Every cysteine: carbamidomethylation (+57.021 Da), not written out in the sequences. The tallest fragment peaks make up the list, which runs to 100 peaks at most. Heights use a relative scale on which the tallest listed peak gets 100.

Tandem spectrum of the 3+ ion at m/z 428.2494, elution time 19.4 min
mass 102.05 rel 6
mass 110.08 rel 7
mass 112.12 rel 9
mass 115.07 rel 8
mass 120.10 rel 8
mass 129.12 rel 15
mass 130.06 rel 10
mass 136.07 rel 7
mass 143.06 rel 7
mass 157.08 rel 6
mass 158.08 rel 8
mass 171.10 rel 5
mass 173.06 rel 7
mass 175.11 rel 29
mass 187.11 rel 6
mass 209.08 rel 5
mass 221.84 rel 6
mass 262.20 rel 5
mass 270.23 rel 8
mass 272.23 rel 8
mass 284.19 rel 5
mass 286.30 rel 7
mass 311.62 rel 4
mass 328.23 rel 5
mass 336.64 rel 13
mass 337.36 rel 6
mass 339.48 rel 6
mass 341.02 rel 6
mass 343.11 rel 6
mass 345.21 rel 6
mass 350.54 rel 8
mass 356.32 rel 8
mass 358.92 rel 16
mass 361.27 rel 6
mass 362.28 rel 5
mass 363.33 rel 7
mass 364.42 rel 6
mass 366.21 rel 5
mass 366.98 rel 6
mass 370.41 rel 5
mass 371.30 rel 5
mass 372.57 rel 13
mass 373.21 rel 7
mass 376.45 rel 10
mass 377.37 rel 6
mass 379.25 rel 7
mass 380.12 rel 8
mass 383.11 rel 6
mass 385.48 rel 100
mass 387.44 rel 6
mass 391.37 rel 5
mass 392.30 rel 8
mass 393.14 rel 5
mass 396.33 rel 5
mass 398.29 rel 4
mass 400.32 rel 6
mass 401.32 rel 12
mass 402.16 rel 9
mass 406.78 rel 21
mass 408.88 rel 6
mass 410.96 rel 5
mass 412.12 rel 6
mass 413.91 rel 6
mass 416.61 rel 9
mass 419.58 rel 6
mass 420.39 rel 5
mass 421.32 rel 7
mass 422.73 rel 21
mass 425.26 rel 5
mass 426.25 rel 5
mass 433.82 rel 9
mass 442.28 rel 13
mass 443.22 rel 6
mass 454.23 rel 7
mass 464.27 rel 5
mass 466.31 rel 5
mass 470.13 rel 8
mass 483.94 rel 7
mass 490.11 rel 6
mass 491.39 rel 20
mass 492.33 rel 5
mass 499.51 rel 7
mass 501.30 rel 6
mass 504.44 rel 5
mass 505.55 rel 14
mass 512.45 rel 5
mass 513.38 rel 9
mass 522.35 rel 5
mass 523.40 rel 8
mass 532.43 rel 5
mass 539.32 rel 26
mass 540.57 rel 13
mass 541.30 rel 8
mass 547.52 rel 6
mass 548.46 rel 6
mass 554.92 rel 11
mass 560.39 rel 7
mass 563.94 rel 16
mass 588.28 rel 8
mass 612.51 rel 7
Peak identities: {"129.12": "a1", "158.08": "y1-NH3", "175.11": "y1", "270.23": "y5²⁺", "372.57": "b7²⁺", "376.45": "y11³⁺", "442.28": "y4", "501.30": "b5", "505.55": "b10²⁺", "513.38": "y10²⁺", "539.32": "y5", "554.92": "b11²⁺ or y11-H2O²⁺", "563.94": "y11²⁺", "588.28": "b6"}
Peptide matches:
1) RTSVGSRPPAVR (99%)
PTMs: none
Formula: C53H95N21O16
Mass error: -0.2 ppm
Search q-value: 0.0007
Neutral mass: 1281.726 Da
Residues whose order the peaks leave open: S3-G5, P9-A10

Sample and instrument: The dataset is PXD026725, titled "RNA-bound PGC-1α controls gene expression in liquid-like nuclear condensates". Sampled organism(s): Mus musculus. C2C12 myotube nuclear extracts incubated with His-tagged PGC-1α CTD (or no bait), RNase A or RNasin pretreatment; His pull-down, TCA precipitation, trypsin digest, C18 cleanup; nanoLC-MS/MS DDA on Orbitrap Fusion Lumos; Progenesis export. Proteins were digested with trypsin. Fragment m/z values are accurate only to about 0.5.